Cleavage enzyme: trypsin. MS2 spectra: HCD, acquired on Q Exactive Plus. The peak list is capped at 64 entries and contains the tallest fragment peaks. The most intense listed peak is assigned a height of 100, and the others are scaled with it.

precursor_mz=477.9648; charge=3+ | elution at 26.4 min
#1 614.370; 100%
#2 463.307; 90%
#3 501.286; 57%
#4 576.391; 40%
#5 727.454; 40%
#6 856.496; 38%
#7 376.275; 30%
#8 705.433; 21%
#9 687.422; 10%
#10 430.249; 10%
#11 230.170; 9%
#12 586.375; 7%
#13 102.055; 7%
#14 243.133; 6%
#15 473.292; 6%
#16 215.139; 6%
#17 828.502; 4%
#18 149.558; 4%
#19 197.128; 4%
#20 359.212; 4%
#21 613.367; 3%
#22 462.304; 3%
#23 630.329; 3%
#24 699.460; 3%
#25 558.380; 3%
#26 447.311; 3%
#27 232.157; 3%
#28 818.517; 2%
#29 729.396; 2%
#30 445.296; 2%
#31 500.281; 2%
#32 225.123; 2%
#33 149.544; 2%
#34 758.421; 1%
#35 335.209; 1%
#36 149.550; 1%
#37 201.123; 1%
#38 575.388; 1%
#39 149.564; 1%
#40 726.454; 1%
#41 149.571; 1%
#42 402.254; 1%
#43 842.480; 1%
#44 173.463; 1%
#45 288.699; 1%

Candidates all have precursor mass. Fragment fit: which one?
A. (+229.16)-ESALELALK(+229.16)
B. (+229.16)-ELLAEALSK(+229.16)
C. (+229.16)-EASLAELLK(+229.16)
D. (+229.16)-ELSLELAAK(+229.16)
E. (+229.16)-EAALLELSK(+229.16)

Answer: E
Per candidate, the matched b and y ions number 2 for A, 7 for B, 3 for C, 3 for D and 13 for E.

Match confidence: very high, 99%
Explained peaks: {"376.275": "y1", "463.307": "y2", "232.157": "y2^2", "576.391": "y3", "288.699": "y3^2", "705.433": "y4", "818.517": "y5", "359.212": "b1", "430.249": "b2", "501.286": "b3", "614.370": "b4", "727.454": "b5", "856.496": "b6", "445.296": "y2-H2O", "558.380": "y3-H2O", "687.422": "y4-H2O", "402.254": "a2", "473.292": "a3", "586.375": "a4", "699.460": "a5", "828.502": "a6", "201.123": "internal LS", "215.139": "internal LE-CO", "225.123": "internal LE-H2O", "243.133": "internal LE", "102.055": "imm E", "230.170": "intact tag"}